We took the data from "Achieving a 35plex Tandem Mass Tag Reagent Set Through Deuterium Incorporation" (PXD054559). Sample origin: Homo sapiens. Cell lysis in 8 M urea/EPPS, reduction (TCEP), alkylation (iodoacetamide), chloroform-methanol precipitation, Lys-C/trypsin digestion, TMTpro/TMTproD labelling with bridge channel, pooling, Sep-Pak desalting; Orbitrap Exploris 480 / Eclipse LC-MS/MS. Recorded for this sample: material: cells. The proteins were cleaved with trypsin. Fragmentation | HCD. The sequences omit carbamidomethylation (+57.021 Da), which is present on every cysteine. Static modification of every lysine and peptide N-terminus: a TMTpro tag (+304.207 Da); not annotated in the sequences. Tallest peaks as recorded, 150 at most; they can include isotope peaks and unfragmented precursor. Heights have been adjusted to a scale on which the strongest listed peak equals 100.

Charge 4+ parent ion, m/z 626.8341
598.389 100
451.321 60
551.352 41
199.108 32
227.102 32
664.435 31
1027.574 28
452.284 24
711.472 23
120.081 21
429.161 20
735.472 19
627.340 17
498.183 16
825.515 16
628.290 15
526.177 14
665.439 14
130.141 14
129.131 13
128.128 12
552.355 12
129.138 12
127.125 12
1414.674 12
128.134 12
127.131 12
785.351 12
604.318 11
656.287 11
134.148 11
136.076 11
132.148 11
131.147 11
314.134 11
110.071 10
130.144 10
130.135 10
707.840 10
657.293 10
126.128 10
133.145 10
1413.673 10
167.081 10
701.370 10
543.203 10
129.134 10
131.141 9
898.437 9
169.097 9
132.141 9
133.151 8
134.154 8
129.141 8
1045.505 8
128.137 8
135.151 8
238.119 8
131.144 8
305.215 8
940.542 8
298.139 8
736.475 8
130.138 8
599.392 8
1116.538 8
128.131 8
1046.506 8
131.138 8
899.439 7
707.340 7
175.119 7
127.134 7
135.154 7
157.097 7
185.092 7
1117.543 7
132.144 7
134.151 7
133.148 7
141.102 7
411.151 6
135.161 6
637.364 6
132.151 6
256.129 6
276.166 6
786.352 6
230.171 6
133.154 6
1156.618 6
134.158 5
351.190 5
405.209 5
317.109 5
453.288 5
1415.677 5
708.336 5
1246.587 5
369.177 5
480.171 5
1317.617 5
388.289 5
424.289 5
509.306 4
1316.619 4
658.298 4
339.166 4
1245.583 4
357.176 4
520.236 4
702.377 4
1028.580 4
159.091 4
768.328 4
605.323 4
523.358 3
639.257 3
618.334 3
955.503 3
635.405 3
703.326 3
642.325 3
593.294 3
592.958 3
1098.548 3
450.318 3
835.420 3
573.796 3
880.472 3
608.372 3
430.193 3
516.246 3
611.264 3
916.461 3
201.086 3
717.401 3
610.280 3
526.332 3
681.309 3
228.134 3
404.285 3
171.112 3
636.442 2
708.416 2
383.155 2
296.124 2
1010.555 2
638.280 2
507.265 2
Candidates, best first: {"FVLAPSATPAEAFIQHDETR": "almost certain"}
Modified residues: only the fixed ones
Chemical formula: C107[13C]7H175N27[15N]2O34
Monoisotopic mass: 2503.3032 Da
Bond coverage: 15 of 19
Protein: Protein arginine methyltransferase NDUFAF7, mitochondrial (NDUFAF7, Q7L592)
Protein positions: 250-269
Taxon: Homo sapiens
Labelled peaks:
110.071 → Imm-H
120.081 → Imm-F
126.128 → reporter ion
127.125 → reporter ion
127.131 → reporter ion
127.134 → reporter ion
128.128 → reporter ion
128.131 → reporter ion
128.134 → reporter ion
128.137 → reporter ion
129.131 → reporter ion
129.134 → reporter ion
129.138 → reporter ion
129.141 → reporter ion
130.135 → reporter ion
130.138 → reporter ion
130.141 → reporter ion
130.144 → reporter ion
131.138 → reporter ion
131.141 → reporter ion
131.144 → reporter ion
131.147 → reporter ion
132.141 → reporter ion
132.144 → reporter ion
132.148 → reporter ion
132.151 → reporter ion
133.145 → reporter ion
133.148 → reporter ion
133.151 → reporter ion
133.154 → reporter ion
134.148 → reporter ion
134.151 → reporter ion
134.154 → reporter ion
134.158 → reporter ion
135.151 → reporter ion
135.154 → reporter ion
135.161 → reporter ion
175.119 → y1
238.119 → int. APS-H2O
256.129 → int. APS
276.166 → y2
298.139 → int. PAE
305.215 → intact tag
357.176 → int. PSAT
369.177 → int. PAEA
405.209 → y3
424.289 → a1
452.284 → b1
453.288 → b1+i
516.246 → int. PAEAF
520.236 → y4
523.358 → a2
551.352 → b2
552.355 → b2+i
636.442 → a3
664.435 → b3
665.439 → b3+i
707.340 → y12^2
707.840 → y12^2+i
708.336 → y12^2+2i
735.472 → b4
736.475 → b4+i
768.328 → y6-NH3
785.351 → y6
786.352 → y6+i
898.437 → y7
899.439 → y7+i
1045.505 → y8
1046.506 → y8+i
1116.538 → y9
1117.543 → y9+i
1245.583 → y10
1246.587 → y10+i
1316.619 → y11
1317.617 → y11+i
1413.673 → y12
1414.674 → y12+i
1415.677 → y12+2i